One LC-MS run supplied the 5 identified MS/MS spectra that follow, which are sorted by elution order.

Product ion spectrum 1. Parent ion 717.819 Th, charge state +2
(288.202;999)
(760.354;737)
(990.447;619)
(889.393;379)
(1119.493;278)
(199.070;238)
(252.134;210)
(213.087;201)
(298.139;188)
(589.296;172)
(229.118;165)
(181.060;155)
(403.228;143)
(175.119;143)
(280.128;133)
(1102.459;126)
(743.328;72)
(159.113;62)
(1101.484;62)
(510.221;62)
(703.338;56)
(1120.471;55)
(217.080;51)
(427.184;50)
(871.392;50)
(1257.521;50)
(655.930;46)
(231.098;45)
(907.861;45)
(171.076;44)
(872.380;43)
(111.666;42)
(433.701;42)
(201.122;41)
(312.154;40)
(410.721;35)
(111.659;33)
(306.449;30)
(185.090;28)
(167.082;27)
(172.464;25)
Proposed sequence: ESVETEGNGEDLR
Confidence in the match: high, 99%
Theoretical neutral mass: 1433.6270 Da | Matched intensity: 81% | From protein: RWD domain-containing protein 2A (RWDD2A, Q9UIY3)
Labelled peaks: y1 175.119, b2-18 199.070, int. VE-28 201.122, int. ET-18 213.087, b2 217.080, int. VE 229.118, int. ET 231.098, y2 288.202, b3-18 298.139, y3 403.228, b4-18 427.184, y5 589.296, y6 703.338, y7-17 743.328, y7 760.354, y8-18 871.392, y8-17 872.380, y8 889.393, y9 990.447, y10-18 1101.484, y10-17 1102.459, y10 1119.493

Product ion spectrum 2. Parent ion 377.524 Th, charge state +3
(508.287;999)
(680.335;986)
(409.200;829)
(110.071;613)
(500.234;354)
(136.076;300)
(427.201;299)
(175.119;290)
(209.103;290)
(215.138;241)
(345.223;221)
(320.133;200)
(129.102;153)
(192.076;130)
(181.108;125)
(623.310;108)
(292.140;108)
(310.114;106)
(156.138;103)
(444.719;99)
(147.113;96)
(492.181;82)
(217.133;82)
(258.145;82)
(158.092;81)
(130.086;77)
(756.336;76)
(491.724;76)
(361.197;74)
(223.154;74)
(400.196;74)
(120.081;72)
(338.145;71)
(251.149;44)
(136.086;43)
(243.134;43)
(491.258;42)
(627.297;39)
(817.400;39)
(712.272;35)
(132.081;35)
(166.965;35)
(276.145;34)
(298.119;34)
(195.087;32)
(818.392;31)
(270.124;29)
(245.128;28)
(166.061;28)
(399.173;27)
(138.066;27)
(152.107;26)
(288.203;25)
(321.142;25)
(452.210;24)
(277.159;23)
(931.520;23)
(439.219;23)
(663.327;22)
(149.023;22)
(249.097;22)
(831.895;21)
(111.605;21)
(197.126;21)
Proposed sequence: LEAHGDYGLR
Confidence in the match: high, 99%
Theoretical neutral mass: 1129.5516 Da | Matched intensity: 73% | From protein: RWD domain-containing protein 2A (RWDD2A, Q9UIY3)
Labelled peaks: Imm-H 110.071, Imm-Y 136.076, y1-17 158.092, y1 175.119, int. AH-28 181.108, int. HG 195.087, int. AH 209.103, a2 215.138, b2 243.134, y2 288.203, int. HGD 310.114, int. EAH-18 320.133, int. EAH 338.145, y3 345.223, y7-18^2 400.196, y7^2 409.200, y8^2 444.719, y4-17 491.258, y9-18^2 500.234, y4 508.287, y5 623.310, y6 680.335, y7 817.400

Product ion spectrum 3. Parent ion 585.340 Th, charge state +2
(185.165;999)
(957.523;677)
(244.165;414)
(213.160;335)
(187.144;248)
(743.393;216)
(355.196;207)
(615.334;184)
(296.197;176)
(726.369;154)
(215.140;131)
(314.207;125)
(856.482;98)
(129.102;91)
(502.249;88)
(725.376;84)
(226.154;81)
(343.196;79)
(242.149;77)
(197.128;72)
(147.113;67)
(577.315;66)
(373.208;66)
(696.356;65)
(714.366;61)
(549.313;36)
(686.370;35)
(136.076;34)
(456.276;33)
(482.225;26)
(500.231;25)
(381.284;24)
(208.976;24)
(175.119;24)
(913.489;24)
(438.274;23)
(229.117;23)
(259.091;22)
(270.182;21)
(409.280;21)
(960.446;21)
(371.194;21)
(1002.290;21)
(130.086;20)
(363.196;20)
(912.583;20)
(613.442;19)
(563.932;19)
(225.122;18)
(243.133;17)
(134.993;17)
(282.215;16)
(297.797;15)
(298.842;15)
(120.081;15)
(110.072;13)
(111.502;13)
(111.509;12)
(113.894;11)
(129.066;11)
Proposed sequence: VITLQIEEPK
Confidence in the match: high, 99%
Theoretical neutral mass: 1168.6703 Da | Matched intensity: 86% | From protein: RWD domain-containing protein 2A (RWDD2A, Q9UIY3)
Labelled peaks: y1-18 129.102, y1-17 130.086, y1 147.113, a2 185.165, int. IT-28 187.144, int. IT-18 197.128, b2 213.160, int. IT 215.140, int. IE-18 225.122, y2-18 226.154, int. LQ 242.149, int. IE 243.133, y2 244.165, int. EE 259.091, b3-18 296.197, b3 314.207, int. TLQ 343.196, y3-18 355.196, y6-18^2 363.196, int. QIE 371.194, y3 373.208, b4-18 409.280, int. QIEE 500.231, y4 502.249, y5 615.334, y6-18 725.376, y6-17 726.369, y6 743.393, y7 856.482, y8 957.523

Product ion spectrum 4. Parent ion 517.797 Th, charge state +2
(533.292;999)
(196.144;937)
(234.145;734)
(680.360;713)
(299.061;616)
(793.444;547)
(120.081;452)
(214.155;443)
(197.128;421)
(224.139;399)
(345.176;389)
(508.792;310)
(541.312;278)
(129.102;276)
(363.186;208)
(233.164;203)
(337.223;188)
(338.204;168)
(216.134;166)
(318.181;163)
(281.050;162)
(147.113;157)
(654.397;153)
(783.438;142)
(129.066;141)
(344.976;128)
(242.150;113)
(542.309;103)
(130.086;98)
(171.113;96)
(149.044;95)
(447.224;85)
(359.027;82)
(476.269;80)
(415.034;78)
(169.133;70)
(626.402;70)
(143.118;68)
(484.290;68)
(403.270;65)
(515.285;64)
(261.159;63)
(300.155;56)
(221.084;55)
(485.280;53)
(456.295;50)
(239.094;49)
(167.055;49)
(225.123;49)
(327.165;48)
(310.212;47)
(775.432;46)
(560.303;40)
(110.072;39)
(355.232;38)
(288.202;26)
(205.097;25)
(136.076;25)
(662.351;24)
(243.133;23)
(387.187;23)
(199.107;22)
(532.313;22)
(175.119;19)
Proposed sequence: QILFGIESK
Confidence in the match: high, 99%
Theoretical neutral mass: 1033.5808 Da | Matched intensity: 70% | From protein: RWD domain-containing protein 2A (RWDD2A, Q9UIY3)
Labelled peaks: Imm-F 120.081, y1-18 129.102, y1-17 130.086, int. GI-28 143.118, y1 147.113, int. GI 171.113, int. FG 205.097, a2 214.155, y2-18 216.134, b2-18 224.139, b2-17 225.123, int. LF-28 233.164, y2 234.145, b2 242.150, int. IE 243.133, int. LF 261.159, int. GIE 300.155, int. LFG 318.181, b3-18 337.223, b3-17 338.204, y3-18 345.176, b3 355.232, y3 363.186, int. GIES 387.187, int. FGIE 447.224, y4 476.269, b4-18 484.290, b4-17 485.280, parent-18^2 508.792, y5-18 515.285, y5 533.292, b5-18 541.312, b6-18 654.397, y6-18 662.351, y6 680.360, y7-18 775.432, b7-18 783.438, y7 793.444

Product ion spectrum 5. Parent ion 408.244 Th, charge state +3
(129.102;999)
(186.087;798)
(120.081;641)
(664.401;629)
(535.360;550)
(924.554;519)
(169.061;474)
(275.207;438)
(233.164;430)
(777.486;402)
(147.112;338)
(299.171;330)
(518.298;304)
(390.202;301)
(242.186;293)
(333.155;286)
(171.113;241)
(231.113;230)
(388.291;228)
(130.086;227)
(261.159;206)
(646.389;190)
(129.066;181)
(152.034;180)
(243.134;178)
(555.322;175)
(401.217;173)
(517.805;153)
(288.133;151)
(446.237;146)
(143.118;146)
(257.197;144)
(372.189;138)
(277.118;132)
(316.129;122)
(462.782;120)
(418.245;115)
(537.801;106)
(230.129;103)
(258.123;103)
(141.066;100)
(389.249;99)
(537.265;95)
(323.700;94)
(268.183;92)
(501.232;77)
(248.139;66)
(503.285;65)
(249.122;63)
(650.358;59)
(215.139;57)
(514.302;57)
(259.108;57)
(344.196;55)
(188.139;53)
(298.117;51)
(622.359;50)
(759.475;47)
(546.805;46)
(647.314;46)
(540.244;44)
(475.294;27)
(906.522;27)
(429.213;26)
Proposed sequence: LGQFLEFLKK
Confidence in the match: high, 99%
Theoretical neutral mass: 1221.7121 Da | Matched intensity: 80% | From protein: RWD domain-containing protein 2A (RWDD2A, Q9UIY3)
Labelled peaks: Imm-F 120.081, y1-18 129.102, y1-17 130.086, a2 143.118, y1 147.112, b2 171.113, int. GQ 186.087, int. LE-28 215.139, int. FL-28 233.164, int. LK 242.186, int. LE 243.134, int. EF-28 249.122, y2-18 257.197, int. EF-18 259.108, int. FL 261.159, y4^2 268.183, y2 275.207, int. EF 277.118, b3 299.171, y5-18^2 323.700, int. GQF 333.155, int. FLE-18 372.189, y3 388.291, y6^2 389.249, int. FLE 390.202, a4 418.245, b4-17 429.213, b4 446.237, y7^2 462.782, int. LEFL 503.285, y8-18^2 517.805, y8-17^2 518.298, y4 535.360, y9-17^2 546.805, y9^2 555.322, y5-18 646.389, y5 664.401, y6-18 759.475, y6 777.486, y7 924.554

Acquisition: Biological source: Homo sapiens. Fragmentation method: HCD.